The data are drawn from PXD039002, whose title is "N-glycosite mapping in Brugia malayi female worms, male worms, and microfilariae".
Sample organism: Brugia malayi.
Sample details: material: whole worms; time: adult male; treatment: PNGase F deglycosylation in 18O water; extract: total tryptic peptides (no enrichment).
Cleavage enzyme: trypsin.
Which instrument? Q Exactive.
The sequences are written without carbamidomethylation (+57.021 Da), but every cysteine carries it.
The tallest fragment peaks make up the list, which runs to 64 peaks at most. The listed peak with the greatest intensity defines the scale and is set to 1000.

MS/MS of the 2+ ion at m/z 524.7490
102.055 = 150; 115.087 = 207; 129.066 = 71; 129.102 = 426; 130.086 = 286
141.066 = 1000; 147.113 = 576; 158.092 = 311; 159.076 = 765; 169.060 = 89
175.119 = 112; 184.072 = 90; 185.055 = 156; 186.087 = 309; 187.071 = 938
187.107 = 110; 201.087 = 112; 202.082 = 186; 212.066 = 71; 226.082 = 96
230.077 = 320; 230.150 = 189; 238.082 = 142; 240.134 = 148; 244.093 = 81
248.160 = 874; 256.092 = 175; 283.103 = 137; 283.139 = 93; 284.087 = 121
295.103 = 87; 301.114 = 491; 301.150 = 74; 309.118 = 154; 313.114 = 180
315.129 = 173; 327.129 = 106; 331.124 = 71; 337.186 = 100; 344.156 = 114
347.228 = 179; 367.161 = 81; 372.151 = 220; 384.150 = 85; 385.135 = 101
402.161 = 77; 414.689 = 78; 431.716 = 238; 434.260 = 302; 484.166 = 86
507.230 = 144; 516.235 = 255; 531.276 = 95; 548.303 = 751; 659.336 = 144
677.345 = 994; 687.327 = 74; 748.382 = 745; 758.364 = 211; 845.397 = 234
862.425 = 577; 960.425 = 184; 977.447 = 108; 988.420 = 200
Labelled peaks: 147.11 [y1 +K]; 248.16 [y2 +T]; 347.23 [y3 +V]; 434.26 [y4 +S]; 548.30 [y5 +N]; 677.35 [y6 +E]; 748.38 [y7 +A]; 862.43 [y8 +N]; 431.72 [y8^2]; 977.45 [y9 +D]; 187.07 [b2 +AD]; 301.11 [b3 +N]; 372.15 [b4 +A]; 129.10 [y1-H2O]; 130.09 [y1-NH3]; 230.15 [y2-H2O]; 531.28 [y5-NH3]; 659.34 [y6-H2O]; 845.40 [y8-NH3]; 960.43 [y9-NH3]; 169.06 [b2-H2O]; 283.10 [b3-H2O]; 284.09 [b3-NH3]; 484.17 [b5-NH3]; 159.08 [a2]; 344.16 [a4]; 516.24 [parent-NH3^2]; 158.09 [internal NA-CO]; 184.07 [internal NS-H2O]; 186.09 [internal NA]; 187.11 [internal SV]; 201.09 [internal AE]; 202.08 [internal NS]; 226.08 [internal EN-H2O]; 230.08 [internal DN]; 244.09 [internal EN]; 283.14 [internal NSV-H2O]; 301.15 [internal NSV]; 313.11 [internal ENS-H2O]; 315.13 [internal NAE]; 331.12 [internal ENS]; 402.16 [internal AENS]; 102.06 [Imm-E]
ID: ADNAENSVTK, secure, 99%
Mods: none
Formula: C41H69N13O19
Calculated mass: 1047.4833 Da
Intensity explained: 78%
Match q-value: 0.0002
Measured neutral mass: 1047.483 Da
Order taken from the database: none